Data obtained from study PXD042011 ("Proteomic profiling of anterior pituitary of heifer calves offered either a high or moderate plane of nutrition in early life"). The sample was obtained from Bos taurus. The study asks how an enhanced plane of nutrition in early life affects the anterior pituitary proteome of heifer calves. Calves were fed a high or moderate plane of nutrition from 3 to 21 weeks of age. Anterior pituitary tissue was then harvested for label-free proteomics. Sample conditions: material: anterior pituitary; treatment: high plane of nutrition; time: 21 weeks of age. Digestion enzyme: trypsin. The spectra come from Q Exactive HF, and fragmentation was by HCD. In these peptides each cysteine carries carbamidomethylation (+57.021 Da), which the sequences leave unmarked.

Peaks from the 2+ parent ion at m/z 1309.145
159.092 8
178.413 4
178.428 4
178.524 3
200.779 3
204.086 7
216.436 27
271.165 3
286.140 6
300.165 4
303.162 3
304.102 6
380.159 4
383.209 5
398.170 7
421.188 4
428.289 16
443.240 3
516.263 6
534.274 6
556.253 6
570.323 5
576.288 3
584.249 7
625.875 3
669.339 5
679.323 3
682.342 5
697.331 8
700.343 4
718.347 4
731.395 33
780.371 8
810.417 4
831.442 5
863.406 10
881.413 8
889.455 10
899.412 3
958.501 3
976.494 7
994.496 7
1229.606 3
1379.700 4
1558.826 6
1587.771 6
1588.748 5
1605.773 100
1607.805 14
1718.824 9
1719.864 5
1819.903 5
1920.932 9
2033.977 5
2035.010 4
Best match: YSFWLTTIPEQSFQGTPSADTLK
Assignment confidence: probable, 90%
Modified residues: none
Explained intensity: 57%
Backbone bonds with an ion: 9 of 22
Protein: Collagen alpha-2(IV) chain (COL4A2, Q7SIB3)
Position in protein: 187-209
Taxon: Bos taurus
Residues the ladder does not order: Y1-F3, P9-E10, Q11-Q14, G15-T16, P17-K23
What each peak is:
159.092 8 immonium W
178.413 4 unknown
178.428 4 unknown
178.524 3 unknown
200.779 3 unknown
204.086 7 unknown
216.436 27 unknown
271.165 3 unknown
286.140 6 int(TPS)
300.165 4 unknown
303.162 3 unknown
304.102 6 unknown
380.159 4 b3-H2O
383.209 5 unknown
398.170 7 b3
421.188 4 int(SFW)
428.289 16 unknown
443.240 3 unknown
516.263 6 unknown
534.274 6 int(SFWL)
556.253 6 a4
570.323 5 unknown
576.288 3 unknown
584.249 7 b4
625.875 3 unknown
669.339 5 a5
679.323 3 b5-H2O
682.342 5 unknown
697.331 8 b5
700.343 4 unknown
718.347 4 unknown
731.395 33 y7
780.371 8 b6-H2O
810.417 4 unknown
831.442 5 unknown
863.406 10 unknown
881.413 8 b7-H2O
889.455 10 y9
899.412 3 b7
958.501 3 unknown
976.494 7 unknown
994.496 7 b8-H2O
1229.606 3 unknown
1379.700 4 y13
1558.826 6 unknown
1587.771 6 y15-H2O
1588.748 5 y15-NH3
1605.773 100 y15
1607.805 14 unknown
1718.824 9 unknown
1719.864 5 unknown
1819.903 5 y17
1920.932 9 y18
2033.977 5 unknown
2035.010 4 unknown